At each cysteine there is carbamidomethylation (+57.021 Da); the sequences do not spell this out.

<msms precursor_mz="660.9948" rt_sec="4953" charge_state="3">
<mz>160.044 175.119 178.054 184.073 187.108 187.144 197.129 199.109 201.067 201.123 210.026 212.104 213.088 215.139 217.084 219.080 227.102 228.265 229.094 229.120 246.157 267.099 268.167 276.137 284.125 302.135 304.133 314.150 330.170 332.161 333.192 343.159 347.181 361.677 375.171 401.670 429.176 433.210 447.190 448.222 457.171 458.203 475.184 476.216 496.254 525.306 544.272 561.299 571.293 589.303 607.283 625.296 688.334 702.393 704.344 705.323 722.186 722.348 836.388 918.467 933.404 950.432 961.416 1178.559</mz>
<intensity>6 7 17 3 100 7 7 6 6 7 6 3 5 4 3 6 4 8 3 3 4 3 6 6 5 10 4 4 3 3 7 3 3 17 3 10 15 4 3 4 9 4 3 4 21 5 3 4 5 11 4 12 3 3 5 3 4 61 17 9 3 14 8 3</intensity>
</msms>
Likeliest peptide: LTAM[+15.9949]GVLTDINNPEYSAR
Assignment confidence: 0.99
Mods: oxidation on M4
Mass error: +0.2 ppm
Explained intensity: 53%
Precursor neutral mass: 1979.963 Da
Order not fixed by the main ion series: L1-T2, A3-M4, G5-V6
Annotated peaks: 175.119 [y_1] | 187.144 [a_2] | 197.129 [b_2-H2O] | 199.109 [PE-CO internal] | 201.123 [DI-CO internal] | 212.104 [NP internal] | 215.139 [b_2] | 217.084 [TD internal] | 219.080 [AM[+15.9949] internal] | 227.102 [PE internal] | 229.094 [NN internal] | 229.120 [DI internal] | 246.157 [y_2] | 268.167 [b_3-H2O] | 304.133 [M[+15.9949]GV internal] | 330.170 [LTD internal] | 333.192 [y_3] | 343.159 [DIN internal] | 361.677 [y_6²⁺] | 375.171 [AM[+15.9949]GV internal] | 433.210 [b_4] | 496.254 [y_4] | 525.306 [b_6-CH4SO] | 571.293 [b_6-H2O] | 589.303 [b_6] | 607.283 [y_5-H2O] | 625.296 [y_5] | 688.334 [y_12-NH3²⁺] | 702.393 [b_7] | 704.344 [y_6-H2O] | 705.323 [y_6-NH3] | 722.348 [y_6] | 836.388 [y_7] | 918.467 [b_9] | 933.404 [y_8-NH3] | 950.432 [y_8] | 1178.559 [y_10]

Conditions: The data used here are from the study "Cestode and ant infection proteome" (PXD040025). The origin of the sample is Temnothorax nylanderi. Haemolymph in ammonium bicarbonate, reduced (DTT), alkylated (iodoacetamide), LysC/trypsin digested, C18 StageTip; nanoLC 50 cm C18, 90 min gradient, Orbitrap Exploris 480 Top20 DDA with HCD. Protein cleavage by trypsin. The experiment used HCD for fragmentation.